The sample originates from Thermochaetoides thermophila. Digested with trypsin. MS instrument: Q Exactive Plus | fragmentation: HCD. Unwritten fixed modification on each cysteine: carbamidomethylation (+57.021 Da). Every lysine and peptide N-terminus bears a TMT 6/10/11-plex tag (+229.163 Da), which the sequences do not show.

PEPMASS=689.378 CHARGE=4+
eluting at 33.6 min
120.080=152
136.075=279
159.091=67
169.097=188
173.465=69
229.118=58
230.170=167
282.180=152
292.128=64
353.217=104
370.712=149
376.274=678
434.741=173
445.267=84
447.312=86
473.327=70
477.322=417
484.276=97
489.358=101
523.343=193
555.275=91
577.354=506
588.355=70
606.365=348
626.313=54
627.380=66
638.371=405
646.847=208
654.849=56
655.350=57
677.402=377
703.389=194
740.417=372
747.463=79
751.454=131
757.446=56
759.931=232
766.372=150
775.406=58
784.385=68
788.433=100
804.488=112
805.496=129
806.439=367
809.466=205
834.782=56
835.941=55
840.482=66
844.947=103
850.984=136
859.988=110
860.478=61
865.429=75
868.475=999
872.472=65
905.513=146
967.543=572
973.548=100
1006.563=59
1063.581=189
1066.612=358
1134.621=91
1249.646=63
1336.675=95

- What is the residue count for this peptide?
  Peptide length = 22 residues.

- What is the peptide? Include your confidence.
  1) VTFYQVVPALASDAGTVEAETK - 99%

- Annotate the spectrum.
  376.27 is y1, 477.32 is y2, 606.37 is y3, 677.40 is y4, 806.44 is y5, 905.51 is y6, 1006.56 is y7, 1063.58 is y8, 1134.62 is y9, 1249.65 is y10, 1336.68 is y11, 844.95 is y15^2, 577.35 is b3, 740.42 is b4, 868.48 is b5, 967.54 is b6, 1066.61 is b7, 588.36 is y3-H2O, 788.43 is y5-H2O, 835.94 is y15-H2O^2, 840.48 is a5, 169.10 is internal PA, 229.12 is internal VE, 282.18 is internal PAL, 292.13 is internal YQ, 353.22 is internal PALA, 555.28 is internal PALASD, 120.08 is immonium F, 136.08 is immonium Y, 230.17 is whole tag

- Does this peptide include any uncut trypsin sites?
  Zero.

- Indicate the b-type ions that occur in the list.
  b3, b4, b5, b6 and b7.